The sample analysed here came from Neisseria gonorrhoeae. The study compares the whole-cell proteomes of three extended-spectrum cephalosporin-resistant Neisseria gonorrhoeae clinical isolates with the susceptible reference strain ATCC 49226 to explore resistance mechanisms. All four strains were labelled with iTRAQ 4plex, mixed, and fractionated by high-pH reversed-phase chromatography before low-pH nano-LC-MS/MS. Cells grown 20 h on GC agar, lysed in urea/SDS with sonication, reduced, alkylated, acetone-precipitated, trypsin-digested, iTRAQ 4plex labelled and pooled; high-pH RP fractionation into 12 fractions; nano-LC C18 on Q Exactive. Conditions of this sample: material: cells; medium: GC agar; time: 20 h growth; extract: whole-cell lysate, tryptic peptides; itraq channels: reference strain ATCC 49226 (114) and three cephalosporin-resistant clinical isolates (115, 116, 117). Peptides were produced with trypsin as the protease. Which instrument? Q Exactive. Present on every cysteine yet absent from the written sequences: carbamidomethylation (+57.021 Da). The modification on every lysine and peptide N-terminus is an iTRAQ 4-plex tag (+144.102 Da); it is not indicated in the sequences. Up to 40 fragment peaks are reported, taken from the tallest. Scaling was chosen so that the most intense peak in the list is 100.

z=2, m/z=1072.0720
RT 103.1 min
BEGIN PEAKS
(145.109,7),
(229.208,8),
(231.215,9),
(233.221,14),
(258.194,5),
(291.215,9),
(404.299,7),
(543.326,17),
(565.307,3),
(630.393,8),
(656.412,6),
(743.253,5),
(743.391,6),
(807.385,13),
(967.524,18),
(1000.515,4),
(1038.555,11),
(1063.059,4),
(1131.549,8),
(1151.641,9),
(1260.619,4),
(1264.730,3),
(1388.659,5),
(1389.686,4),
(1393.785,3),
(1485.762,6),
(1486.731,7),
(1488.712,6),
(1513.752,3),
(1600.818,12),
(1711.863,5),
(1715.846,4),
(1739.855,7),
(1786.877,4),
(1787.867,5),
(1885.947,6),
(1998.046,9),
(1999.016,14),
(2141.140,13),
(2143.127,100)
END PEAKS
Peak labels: nothing assigned
Likeliest peptide: unknown
Precursor neutral mass: 2142.129 Da